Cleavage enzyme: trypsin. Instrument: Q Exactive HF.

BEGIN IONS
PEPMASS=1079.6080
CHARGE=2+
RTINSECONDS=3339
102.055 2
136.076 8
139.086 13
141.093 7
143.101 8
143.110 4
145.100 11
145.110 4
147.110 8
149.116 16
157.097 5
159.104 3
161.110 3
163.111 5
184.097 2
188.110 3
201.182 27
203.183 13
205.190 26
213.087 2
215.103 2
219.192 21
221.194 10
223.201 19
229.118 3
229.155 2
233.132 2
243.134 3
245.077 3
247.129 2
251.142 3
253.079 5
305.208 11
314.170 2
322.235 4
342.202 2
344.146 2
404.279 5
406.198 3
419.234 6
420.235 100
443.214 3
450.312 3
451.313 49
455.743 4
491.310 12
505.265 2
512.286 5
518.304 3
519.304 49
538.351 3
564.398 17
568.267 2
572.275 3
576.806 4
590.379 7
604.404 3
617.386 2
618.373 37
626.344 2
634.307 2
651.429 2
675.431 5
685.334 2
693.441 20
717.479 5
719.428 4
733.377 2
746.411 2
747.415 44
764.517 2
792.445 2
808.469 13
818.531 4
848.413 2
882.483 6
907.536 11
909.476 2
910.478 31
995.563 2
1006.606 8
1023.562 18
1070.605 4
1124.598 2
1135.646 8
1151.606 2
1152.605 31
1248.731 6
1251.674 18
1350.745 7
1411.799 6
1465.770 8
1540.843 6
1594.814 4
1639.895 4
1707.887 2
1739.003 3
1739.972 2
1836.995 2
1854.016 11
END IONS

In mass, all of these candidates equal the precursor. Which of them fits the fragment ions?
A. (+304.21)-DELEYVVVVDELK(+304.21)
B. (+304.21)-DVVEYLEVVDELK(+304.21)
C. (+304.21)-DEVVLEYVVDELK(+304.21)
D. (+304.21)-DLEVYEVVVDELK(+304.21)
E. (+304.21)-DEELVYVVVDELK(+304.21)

Option B: (+304.21)-DVVEYLEVVDELK(+304.21). Matched b and y ions by option: 14 for A, 23 for B, 16 for C, 14 for D and 14 for E.

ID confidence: 0.99
Assignments: 102.06 imm(E), 136.08 imm(Y), 215.10 int. VD, 229.12 int. VE, 243.13 int. LE, 245.08 int. DE, 314.17 int. VVD, 342.20 int. LEV, 344.15 int. VDE, 406.20 int. EYL, 420.24 b1, 443.21 int. EVVD, 451.31 y1, 491.31 a2, 505.27 int. VEYL, 519.30 b2, 564.40 y2, 590.38 a3, 618.37 b3, 675.43 y3-H2O, 693.44 y3, 747.42 b4, 808.47 y4, 882.48 a5, 907.54 y5, 910.48 b5, 995.56 a6, 1006.61 y6, 1023.56 b6, 1070.61 prec-H2O 2+, 1135.65 y7, 1152.61 b7, 1248.73 y8, 1251.67 b8, 1350.75 b9, 1411.80 y9, 1465.77 b10, 1540.84 y10, 1594.81 b11, 1639.90 y11, 1707.89 b12